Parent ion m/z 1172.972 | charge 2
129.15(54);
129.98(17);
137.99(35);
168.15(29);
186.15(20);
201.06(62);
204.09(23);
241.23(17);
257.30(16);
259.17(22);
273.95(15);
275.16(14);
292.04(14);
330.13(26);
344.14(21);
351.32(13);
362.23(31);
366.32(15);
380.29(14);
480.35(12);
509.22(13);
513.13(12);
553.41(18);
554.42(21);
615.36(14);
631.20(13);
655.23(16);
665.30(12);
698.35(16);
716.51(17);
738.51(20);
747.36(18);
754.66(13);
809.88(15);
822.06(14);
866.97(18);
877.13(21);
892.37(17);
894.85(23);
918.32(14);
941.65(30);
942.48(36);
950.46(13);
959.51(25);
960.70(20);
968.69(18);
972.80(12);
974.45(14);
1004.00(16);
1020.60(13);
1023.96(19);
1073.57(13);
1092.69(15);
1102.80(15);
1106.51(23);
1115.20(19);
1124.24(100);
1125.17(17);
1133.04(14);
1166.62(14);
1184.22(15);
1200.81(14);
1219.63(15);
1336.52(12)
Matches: no confident match

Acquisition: organism=Mus musculus. The experiment used Orbitrap Fusion Lumos as its mass spectrometer. Fragments were measured at unit resolution, so match them within 0.5 m/z.